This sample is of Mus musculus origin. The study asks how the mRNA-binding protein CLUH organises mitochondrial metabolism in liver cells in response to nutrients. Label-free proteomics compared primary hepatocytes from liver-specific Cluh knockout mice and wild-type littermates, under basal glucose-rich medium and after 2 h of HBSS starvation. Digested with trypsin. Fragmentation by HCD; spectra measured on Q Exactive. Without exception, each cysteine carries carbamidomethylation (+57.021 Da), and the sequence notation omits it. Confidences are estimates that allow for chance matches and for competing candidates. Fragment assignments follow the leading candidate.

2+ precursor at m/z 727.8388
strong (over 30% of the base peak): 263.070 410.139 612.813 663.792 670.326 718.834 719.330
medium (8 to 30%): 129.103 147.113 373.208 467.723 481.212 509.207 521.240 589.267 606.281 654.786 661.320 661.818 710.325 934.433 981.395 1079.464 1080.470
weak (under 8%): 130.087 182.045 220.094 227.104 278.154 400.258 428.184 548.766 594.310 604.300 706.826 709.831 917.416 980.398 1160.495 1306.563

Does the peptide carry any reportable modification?
No, there is none to report.

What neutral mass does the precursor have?
By the relation M = (m/z − 1.00728) × 2, M is 1453.663 Da.

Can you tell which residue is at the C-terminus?
K, lysine.

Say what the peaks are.
  129.103 y1-H2O
  130.087 y1-NH3
  147.113 y1
  278.154 y2
  467.723 b7 2+
  521.240 y4
  589.267 b9 2+
  604.300 y9-NH3 2+
  612.813 y9 2+
  654.786 b10 2+
  661.320 y10-H2O 2+
  661.818 y10-NH3 2+
  670.326 y10 2+
  718.834 parent-H2O 2+
  719.330 parent-NH3 2+
  917.416 b7-NH3
  934.433 b7
  1160.495 b9-NH3

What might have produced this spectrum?
DDRIRYDNEMK
Probability: 0.99

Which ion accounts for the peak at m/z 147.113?
The identity of the m/z 147.113 peak is y1: the last residue (K), charge 1+.

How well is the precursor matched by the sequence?
Error +0.7 ppm vs. calculated m/z 727.8383.

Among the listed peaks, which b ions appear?
b7, b9 and b10.

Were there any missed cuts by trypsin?
2 in total, after R3 and R5.